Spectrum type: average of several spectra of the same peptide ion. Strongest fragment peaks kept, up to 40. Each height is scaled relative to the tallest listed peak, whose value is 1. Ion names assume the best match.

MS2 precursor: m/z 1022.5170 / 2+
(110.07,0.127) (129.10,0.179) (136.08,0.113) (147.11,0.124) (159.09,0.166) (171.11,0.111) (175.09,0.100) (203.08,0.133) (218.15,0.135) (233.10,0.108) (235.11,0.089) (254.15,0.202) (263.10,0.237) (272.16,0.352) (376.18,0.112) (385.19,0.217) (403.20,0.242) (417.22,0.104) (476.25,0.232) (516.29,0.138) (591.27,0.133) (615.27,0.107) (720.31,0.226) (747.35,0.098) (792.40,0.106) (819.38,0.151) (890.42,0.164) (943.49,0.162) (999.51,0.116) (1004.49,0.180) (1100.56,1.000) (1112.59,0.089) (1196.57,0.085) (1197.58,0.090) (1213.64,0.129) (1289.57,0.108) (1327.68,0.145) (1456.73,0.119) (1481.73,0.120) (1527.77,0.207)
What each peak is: y_1 +K 147.11, y_2 +A 218.15, y_5 +GSN 476.25, y_6 +D 591.27, y_7 +E 720.31, y_8 +V 819.38, y_9 +A 890.42, y_11 +PL 1100.56, y_12 +L 1213.64, b_2 +AV 171.11, b_3 +T 272.16, b_4 +M 403.20, b_5 +I 516.29, y_1-H2O 129.10, b_3-H2O 254.15, b_4-H2O 385.19, internal TM 233.10, internal TMIA 417.22
Candidate: AVTMIAEN(+0.98)LPLAVEDGSNAK - near certain, 99%
PTMs: deamidation on N8; Elemental formula: C87H146N22O32S; Theoretical neutral mass: 2043.0194 Da; Explained intensity: 58%; Bond coverage: 13 of 19; Protein: Probable alcohol dehydrogenase (yiaY, P37686); Location: 219-238; Residues whose order the peaks leave open: A1-V2, A6-N8, P10-L11, G16-N18

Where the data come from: Taxonomy: Escherichia coli. Fragmentation was carried out by HCD.